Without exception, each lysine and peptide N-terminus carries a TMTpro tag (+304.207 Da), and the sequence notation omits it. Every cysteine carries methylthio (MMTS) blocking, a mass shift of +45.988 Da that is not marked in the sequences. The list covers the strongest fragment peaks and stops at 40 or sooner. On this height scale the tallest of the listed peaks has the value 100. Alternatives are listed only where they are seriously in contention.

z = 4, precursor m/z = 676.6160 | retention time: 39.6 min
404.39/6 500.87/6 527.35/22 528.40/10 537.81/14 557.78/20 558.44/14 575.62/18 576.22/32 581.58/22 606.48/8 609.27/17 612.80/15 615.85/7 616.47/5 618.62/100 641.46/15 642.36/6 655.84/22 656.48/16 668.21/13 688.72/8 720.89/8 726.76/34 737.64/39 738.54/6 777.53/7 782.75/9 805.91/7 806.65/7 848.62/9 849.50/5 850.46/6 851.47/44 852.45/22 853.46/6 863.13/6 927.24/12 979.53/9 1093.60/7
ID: RPAGSVQNPVYHNQPLNPAPSR
Conf.: secure, 99%
Modifications: only the fixed ones; Theoretical neutral mass: 2702.4326 Da; Precursor mass error: +0.9 ppm; Matched intensity: 64%; Observed mass: 2702.435 Da
Assignments: b7^2 500.87; y5 527.35; y5 isotope 528.40; b12^3 537.81; b8^2 557.78; b2 558.44; b9^2 606.48; y11^2 615.85; b14^3 618.62; y6 641.46; y6 isotope 642.36; b10^2 655.84; b17^3 726.76; b11^2 737.64; b19^3 782.75; b12^2 805.91; y8 851.47; b13^2 863.13; b14^2 927.24; y9 979.53; y10 1093.60

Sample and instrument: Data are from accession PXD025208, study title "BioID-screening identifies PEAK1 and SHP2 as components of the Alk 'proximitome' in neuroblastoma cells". Organism of origin: Homo sapiens. Recorded for this sample: strain: neuroblastoma cell line expressing inducible ALK-BirA*; material: cells; extract: streptavidin pull-down of biotinylated proteins. Digestion protease: trypsin. Precursors were fragmented using CID; instrument: Orbitrap Fusion Lumos. Fragment m/z values are accurate only to about 0.5.